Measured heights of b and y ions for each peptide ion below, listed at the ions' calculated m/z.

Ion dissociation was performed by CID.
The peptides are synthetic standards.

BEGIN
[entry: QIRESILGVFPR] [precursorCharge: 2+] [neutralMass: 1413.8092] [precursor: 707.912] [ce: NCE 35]
mz:1286.76, h:13, assignment:y11
mz:1240.70, h:16, assignment:b11
mz:1173.67, h:4, assignment:y10
mz:1143.65, h:100, assignment:b10
mz:1017.57, h:96, assignment:y9
mz:996.58, h:71, assignment:b9
mz:897.52, h:27, assignment:b8
mz:888.53, h:90, assignment:y8
mz:840.49, h:17, assignment:b7
mz:801.50, h:26, assignment:y7
mz:727.41, h:11, assignment:b6
mz:688.41, h:68, assignment:y6
mz:643.88, h:27, assignment:y11^2
mz:620.86, h:3, assignment:b11^2
mz:614.33, h:8, assignment:b5
mz:587.34, h:33, assignment:y10^2
mz:575.33, h:83, assignment:y5
mz:572.33, h:8, assignment:b10^2
mz:527.29, h:18, assignment:b4
mz:518.31, h:14, assignment:y4
mz:509.29, h:9, assignment:y9^2
mz:449.26, h:7, assignment:b8^2
mz:419.24, h:43, assignment:y3
mz:401.25, h:3, assignment:y7^2
mz:398.25, h:15, assignment:b3
mz:364.21, h:10, assignment:b6^2
mz:272.17, h:29, assignment:y2
mz:242.15, h:7, assignment:b2
END

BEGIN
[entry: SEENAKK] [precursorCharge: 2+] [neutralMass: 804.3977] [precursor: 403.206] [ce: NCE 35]
mz:718.37, h:3, assignment:y6
mz:659.30, h:16, assignment:b6
mz:589.33, h:100, assignment:y5
mz:531.20, h:13, assignment:b5
mz:460.29, h:26, assignment:y4
mz:460.17, h:26, assignment:b4
mz:359.69, h:11, assignment:y6^2
mz:346.24, h:48, assignment:y3
mz:295.17, h:4, assignment:y5^2
mz:275.21, h:6, assignment:y2
mz:230.65, h:1, assignment:y4^2
mz:217.08, h:42, assignment:b2
mz:147.11, h:15, assignment:y1
END

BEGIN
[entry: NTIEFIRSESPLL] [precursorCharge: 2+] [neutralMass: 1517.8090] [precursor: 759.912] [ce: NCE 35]
mz:1387.72, h:1, assignment:b12
mz:1303.73, h:4, assignment:y11
mz:1274.64, h:1, assignment:b11
mz:1190.64, h:20, assignment:y10
mz:1177.58, h:100, assignment:b10
mz:1090.55, h:69, assignment:b9
mz:1061.60, h:15, assignment:y9
mz:961.51, h:4, assignment:b8
mz:914.53, h:13, assignment:y8
mz:874.48, h:21, assignment:b7
mz:801.45, h:29, assignment:y7
mz:718.38, h:10, assignment:b6
mz:702.89, h:2, assignment:y12^2
mz:694.36, h:38, assignment:b12^2
mz:652.37, h:10, assignment:y11^2
mz:645.35, h:12, assignment:y6
mz:637.82, h:21, assignment:b11^2
mz:605.29, h:6, assignment:b5
mz:595.82, h:1, assignment:y10^2
mz:589.30, h:3, assignment:b10^2
mz:558.31, h:2, assignment:y5
mz:531.30, h:1, assignment:y9^2
mz:481.26, h:1, assignment:b8^2
mz:458.22, h:6, assignment:b4
mz:437.74, h:1, assignment:b7^2
mz:429.27, h:36, assignment:y4
mz:401.23, h:1, assignment:y7^2
mz:342.24, h:43, assignment:y3
mz:329.18, h:4, assignment:b3
mz:245.19, h:2, assignment:y2
mz:216.10, h:1, assignment:b2
END

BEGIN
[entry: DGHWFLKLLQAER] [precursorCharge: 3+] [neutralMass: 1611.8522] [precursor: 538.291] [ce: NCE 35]
mz:1309.71, h:1, assignment:b11
mz:1303.75, h:1, assignment:y10
mz:1238.67, h:1, assignment:b10
mz:1117.67, h:1, assignment:y9
mz:1110.61, h:1, assignment:b9
mz:997.53, h:4, assignment:b8
mz:970.60, h:4, assignment:y8
mz:884.44, h:14, assignment:b7
mz:857.52, h:8, assignment:y7
mz:756.35, h:47, assignment:b6
mz:749.42, h:1, assignment:y12^2
mz:729.43, h:55, assignment:y6
mz:720.91, h:9, assignment:y11^2
mz:719.88, h:7, assignment:b12^2
mz:655.36, h:3, assignment:b11^2
mz:652.38, h:100, assignment:y10^2
mz:643.26, h:23, assignment:b5
mz:619.84, h:4, assignment:b10^2
mz:616.34, h:80, assignment:y5
mz:559.34, h:40, assignment:y9^2
mz:555.81, h:14, assignment:b9^2
mz:503.26, h:94, assignment:y4
mz:499.27, h:32, assignment:b8^2
mz:496.19, h:17, assignment:b4
mz:485.81, h:31, assignment:y8^2
mz:442.72, h:6, assignment:b7^2
mz:429.26, h:16, assignment:y7^2
mz:375.20, h:30, assignment:y3
mz:365.22, h:6, assignment:y6^2
mz:322.13, h:1, assignment:b5^2
mz:310.11, h:31, assignment:b3
mz:308.67, h:4, assignment:y5^2
mz:304.16, h:5, assignment:y2
mz:252.13, h:1, assignment:y4^2
mz:188.10, h:1, assignment:y3^2
mz:175.12, h:8, assignment:y1
mz:173.06, h:1, assignment:b2
END

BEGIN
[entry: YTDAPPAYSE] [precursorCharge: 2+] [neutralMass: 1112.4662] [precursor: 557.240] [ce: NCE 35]
mz:966.42, h:14, assignment:b9
mz:950.41, h:1, assignment:y9
mz:879.39, h:52, assignment:b8
mz:849.36, h:1, assignment:y8
mz:734.34, h:1, assignment:y7
mz:716.33, h:89, assignment:b7
mz:663.30, h:88, assignment:y6
mz:645.29, h:5, assignment:b6
mz:566.25, h:16, assignment:y5
mz:548.24, h:100, assignment:b5
mz:469.19, h:10, assignment:y4
mz:451.18, h:60, assignment:b4
mz:398.16, h:67, assignment:y3
mz:380.15, h:8, assignment:b3
mz:265.12, h:3, assignment:b2
mz:235.09, h:30, assignment:y2
END

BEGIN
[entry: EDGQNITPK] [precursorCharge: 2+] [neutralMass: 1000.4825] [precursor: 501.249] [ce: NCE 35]
mz:872.45, h:16, assignment:y8
mz:855.38, h:40, assignment:b8
mz:758.33, h:28, assignment:b7
mz:757.42, h:9, assignment:y7
mz:700.40, h:3, assignment:y6
mz:657.28, h:17, assignment:b6
mz:572.34, h:12, assignment:y5
mz:544.20, h:4, assignment:b5
mz:458.30, h:15, assignment:y4
mz:436.73, h:47, assignment:y8^2
mz:430.16, h:6, assignment:b4
mz:379.21, h:3, assignment:y7^2
mz:350.70, h:2, assignment:y6^2
mz:345.21, h:81, assignment:y3
mz:302.10, h:1, assignment:b3
mz:245.08, h:11, assignment:b2
mz:244.17, h:100, assignment:y2
mz:147.11, h:7, assignment:y1
END

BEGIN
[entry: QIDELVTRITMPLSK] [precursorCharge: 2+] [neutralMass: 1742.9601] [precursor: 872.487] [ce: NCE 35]
mz:1615.91, h:4, assignment:y14
mz:1597.86, h:10, assignment:b14
mz:1510.83, h:10, assignment:b13
mz:1502.82, h:14, assignment:y13
mz:1397.75, h:5, assignment:b12
mz:1387.80, h:7, assignment:y12
mz:1300.69, h:100, assignment:b11
mz:1258.76, h:23, assignment:y11
mz:1169.65, h:24, assignment:b10
mz:1145.67, h:15, assignment:y10
mz:1068.60, h:21, assignment:b9
mz:1046.60, h:31, assignment:y9
mz:955.52, h:14, assignment:b8
mz:945.55, h:5, assignment:y8
mz:808.46, h:57, assignment:y14^2
mz:799.43, h:30, assignment:b14^2
mz:799.42, h:30, assignment:b7
mz:789.45, h:31, assignment:y7
mz:751.92, h:19, assignment:y13^2
mz:699.38, h:14, assignment:b12^2
mz:698.37, h:15, assignment:b6
mz:694.40, h:51, assignment:y12^2
mz:676.37, h:17, assignment:y6
mz:650.85, h:7, assignment:b11^2
mz:599.30, h:10, assignment:b5
mz:585.33, h:17, assignment:b10^2
mz:575.32, h:17, assignment:y5
mz:573.34, h:11, assignment:y10^2
mz:486.22, h:8, assignment:b4
mz:478.26, h:3, assignment:b8^2
mz:473.28, h:4, assignment:y8^2
mz:444.28, h:84, assignment:y4
mz:395.23, h:6, assignment:y7^2
mz:357.18, h:13, assignment:b3
mz:347.23, h:4, assignment:y3
END